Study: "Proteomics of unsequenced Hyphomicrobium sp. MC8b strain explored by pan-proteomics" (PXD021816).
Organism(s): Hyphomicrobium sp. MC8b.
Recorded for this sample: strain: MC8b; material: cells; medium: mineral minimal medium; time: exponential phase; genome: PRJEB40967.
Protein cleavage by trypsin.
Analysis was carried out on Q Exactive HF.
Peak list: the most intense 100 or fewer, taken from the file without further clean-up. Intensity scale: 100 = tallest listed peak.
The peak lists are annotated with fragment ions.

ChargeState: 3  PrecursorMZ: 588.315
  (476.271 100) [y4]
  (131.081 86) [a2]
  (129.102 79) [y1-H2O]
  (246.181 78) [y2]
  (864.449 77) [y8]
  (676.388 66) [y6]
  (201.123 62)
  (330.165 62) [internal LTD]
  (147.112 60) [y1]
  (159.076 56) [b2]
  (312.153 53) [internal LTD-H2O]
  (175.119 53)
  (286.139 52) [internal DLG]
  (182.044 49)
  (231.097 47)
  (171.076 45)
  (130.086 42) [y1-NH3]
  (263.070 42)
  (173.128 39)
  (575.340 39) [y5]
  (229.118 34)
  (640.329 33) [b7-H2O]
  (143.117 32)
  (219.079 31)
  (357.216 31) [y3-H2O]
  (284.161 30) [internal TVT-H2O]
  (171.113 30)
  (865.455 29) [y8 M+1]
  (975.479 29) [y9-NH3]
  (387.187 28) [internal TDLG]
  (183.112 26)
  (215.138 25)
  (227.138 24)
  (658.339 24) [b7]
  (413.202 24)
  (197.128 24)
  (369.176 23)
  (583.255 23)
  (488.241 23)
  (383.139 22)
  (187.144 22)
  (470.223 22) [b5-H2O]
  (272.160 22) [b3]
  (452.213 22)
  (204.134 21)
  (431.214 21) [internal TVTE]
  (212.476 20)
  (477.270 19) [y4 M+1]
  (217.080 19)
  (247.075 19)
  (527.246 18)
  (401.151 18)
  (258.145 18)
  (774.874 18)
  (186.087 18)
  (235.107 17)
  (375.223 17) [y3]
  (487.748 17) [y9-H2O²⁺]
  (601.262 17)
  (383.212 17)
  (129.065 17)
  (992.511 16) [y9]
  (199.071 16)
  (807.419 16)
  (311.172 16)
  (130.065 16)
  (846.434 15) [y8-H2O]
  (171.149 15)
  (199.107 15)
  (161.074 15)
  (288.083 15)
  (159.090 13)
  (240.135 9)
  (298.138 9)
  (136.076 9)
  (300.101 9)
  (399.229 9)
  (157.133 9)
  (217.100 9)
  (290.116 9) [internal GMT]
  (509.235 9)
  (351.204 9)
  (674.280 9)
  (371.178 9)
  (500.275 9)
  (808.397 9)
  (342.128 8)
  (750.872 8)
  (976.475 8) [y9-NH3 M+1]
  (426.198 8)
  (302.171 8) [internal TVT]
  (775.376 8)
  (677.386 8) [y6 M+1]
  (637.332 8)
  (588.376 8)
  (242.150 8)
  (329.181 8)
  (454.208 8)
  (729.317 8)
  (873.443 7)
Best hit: SALTDLGLQGMTVTEVK
Probability correct: 0.98
Calculated mass: 1761.9183 Da
Bonds covered: 11 of 16
Protein: Nitrogen regulatory protein P-II (SAMN04488557_3300, A0A1I7NSQ5)